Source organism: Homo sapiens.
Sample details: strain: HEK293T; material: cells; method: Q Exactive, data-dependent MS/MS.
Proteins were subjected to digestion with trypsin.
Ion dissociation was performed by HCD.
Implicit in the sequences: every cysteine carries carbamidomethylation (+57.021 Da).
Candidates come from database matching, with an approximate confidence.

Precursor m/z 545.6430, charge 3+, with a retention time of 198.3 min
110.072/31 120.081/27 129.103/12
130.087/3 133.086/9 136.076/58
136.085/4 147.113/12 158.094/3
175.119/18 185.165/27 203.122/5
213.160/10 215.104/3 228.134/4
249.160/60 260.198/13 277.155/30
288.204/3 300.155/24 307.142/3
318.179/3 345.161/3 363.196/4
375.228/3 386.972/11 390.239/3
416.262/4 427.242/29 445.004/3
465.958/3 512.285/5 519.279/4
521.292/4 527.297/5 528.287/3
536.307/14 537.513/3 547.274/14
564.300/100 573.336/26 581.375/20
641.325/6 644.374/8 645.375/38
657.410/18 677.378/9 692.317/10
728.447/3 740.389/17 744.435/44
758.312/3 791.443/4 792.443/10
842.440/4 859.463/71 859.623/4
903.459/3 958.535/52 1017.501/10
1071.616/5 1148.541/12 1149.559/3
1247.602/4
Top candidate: (carb)-RLNHLVDSLQQLR
Chance of being right: 0.99
Other candidates: n/a
PTMs: carbamylation on the N-terminus
Formula: C69H119N25O21
Calculated monoisotopic mass: 1633.9012 Da
Error: +3.6 ppm
Share of listed intensity explained: 49%
Backbone bonds with an ion: 9 of 12
Protein match: Nuclear pore complex protein Nup214 (NUP214, P35658)
Position in protein: 874-886
Species: Homo sapiens
Residues whose order the peaks leave open: R1-N3, L9-Q10
Explained peaks:
110.072/31(imm. H) 120.081/27(unassigned) 129.103/12(unassigned)
130.087/3(unassigned) 133.086/9(unassigned) 136.076/58(unassigned)
136.085/4(unassigned) 147.113/12(unassigned) 158.094/3(y1-17)
175.119/18(y1) 185.165/27(int LV-28) 203.122/5(unassigned)
213.160/10(int LV) 215.104/3(int VD) 228.134/4(int LN)
249.160/60(unassigned) 260.198/13(unassigned) 277.155/30(unassigned)
288.204/3(y2) 300.155/24(unassigned) 307.142/3(unassigned)
318.179/3(unassigned) 345.161/3(unassigned) 363.196/4(unassigned)
375.228/3(unassigned) 386.972/11(unassigned) 390.239/3(unassigned)
416.262/4(y3) 427.242/29(b3) 445.004/3(unassigned)
465.958/3(unassigned) 512.285/5(unassigned) 519.279/4(unassigned)
521.292/4(unassigned) 527.297/5(y4-17) 528.287/3(unassigned)
536.307/14(y9^2) 537.513/3(unassigned) 547.274/14(b4-17)
564.300/100(b4) 573.336/26(unassigned) 581.375/20(unassigned)
641.325/6(unassigned) 644.374/8(unassigned) 645.375/38(unassigned)
657.410/18(y5) 677.378/9(b5) 692.317/10(unassigned)
728.447/3(unassigned) 740.389/17(unassigned) 744.435/44(y6)
758.312/3(unassigned) 791.443/4(unassigned) 792.443/10(unassigned)
842.440/4(y7-17) 859.463/71(y7) 859.623/4(unassigned)
903.459/3(unassigned) 958.535/52(y8) 1017.501/10(unassigned)
1071.616/5(y9) 1148.541/12(unassigned) 1149.559/3(unassigned)
1247.602/4(unassigned)